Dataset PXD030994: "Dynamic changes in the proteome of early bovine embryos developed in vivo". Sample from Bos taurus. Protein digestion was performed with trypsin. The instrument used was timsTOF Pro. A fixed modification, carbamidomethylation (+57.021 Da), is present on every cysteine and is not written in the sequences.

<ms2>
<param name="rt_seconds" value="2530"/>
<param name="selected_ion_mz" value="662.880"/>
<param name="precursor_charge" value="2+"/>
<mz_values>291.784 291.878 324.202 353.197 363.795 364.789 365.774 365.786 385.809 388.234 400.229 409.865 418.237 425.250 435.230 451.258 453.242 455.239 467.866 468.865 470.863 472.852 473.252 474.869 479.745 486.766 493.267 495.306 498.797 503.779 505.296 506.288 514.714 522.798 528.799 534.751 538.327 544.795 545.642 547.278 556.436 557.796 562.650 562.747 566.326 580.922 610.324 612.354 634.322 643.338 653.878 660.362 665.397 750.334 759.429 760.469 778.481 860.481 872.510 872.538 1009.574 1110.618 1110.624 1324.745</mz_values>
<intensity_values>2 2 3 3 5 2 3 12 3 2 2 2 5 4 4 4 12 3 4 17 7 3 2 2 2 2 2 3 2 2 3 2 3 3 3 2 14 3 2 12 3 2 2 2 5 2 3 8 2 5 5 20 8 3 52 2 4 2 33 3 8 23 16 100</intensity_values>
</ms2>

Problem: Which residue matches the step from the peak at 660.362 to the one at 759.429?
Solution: Measured gap 99.067 versus residue mass 99.068: a match to valine (V).

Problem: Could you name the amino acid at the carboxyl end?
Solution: Arginine (R)

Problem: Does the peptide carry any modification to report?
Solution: No.

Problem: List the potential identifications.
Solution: TLTHLVLEGSVR - secure

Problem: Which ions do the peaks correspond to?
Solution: y4 at 418.237 | y5 +E at 547.278 | y6 +L at 660.362 | y7 +V at 759.429 | y8 +L at 872.510 | y9 +H at 1009.574 | y9^2+ at 505.296 | y10 +T at 1110.624 | y11^2+ +L at 612.354 | b4 at 453.242 | b5 +L at 566.326 | b6 +V at 665.397 | b7 +L at 778.481 | y4-18 at 400.229 | y6-17 at 643.338 | b4-18 at 435.230 | b7-18 at 760.469 | a4 at 425.250 | p-18^2+ at 653.878 | p at 1324.745